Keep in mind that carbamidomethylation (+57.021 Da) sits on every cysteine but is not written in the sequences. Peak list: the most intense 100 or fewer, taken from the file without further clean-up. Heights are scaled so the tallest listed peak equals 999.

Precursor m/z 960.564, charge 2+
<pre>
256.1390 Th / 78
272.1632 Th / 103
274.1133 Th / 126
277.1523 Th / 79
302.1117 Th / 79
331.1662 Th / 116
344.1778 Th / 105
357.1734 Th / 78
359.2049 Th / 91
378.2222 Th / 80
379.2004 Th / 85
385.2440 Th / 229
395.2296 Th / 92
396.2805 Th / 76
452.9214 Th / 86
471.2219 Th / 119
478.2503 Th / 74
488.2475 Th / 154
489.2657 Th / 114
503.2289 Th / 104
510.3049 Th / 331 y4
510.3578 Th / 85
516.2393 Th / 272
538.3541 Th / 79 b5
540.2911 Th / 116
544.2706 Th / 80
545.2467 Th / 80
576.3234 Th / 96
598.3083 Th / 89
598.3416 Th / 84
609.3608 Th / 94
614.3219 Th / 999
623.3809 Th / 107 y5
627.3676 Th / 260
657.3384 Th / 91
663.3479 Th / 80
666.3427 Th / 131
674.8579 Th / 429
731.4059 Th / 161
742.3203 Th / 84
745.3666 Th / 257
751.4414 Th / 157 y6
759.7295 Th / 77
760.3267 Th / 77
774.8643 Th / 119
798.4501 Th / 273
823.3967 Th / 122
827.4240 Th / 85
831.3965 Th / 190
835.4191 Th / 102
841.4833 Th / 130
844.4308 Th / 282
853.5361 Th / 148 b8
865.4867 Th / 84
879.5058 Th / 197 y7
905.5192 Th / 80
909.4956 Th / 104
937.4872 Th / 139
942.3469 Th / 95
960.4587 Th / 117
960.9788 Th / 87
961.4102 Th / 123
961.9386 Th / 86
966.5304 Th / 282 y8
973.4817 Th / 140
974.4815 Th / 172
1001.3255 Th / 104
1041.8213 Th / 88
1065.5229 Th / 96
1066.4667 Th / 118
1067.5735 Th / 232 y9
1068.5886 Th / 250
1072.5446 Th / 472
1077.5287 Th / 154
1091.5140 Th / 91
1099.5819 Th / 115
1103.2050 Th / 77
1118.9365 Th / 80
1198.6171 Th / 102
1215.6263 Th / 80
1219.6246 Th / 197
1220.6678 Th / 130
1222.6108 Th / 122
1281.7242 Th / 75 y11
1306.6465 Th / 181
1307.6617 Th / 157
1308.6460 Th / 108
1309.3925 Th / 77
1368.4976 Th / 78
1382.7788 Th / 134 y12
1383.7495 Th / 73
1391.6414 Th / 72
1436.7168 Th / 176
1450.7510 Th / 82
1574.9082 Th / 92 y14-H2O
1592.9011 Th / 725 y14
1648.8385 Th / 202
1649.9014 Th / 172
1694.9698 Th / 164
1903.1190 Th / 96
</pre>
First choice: LLTPITTLTSQQIHQIL (secure)
Formula: C87H150N22O26
Monoisotopic mass: 1919.1092 Da
Bonds covered: 9 of 16
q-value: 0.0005
Protein: Collagen alpha-3(VI) chain (Col6a3, E9PWQ3)
Protein's organism: Mus musculus
Order not fixed by the main ion series: L1-T3, P4-I5, T7-L8, H14-L17

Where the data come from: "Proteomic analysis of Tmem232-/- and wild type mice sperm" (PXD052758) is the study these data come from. Material from Mus musculus was analysed. Conditions of this sample: material: sperm from caudal epididymis; time: 8 weeks old; multiplexed genotypes: Tmem232 knockout and wild type. For digestion, trypsin was used. These spectra were measured on timsTOF Pro. Multiply charged fragments may be listed at their singly charged m/z, since the data were charge-deconvoluted.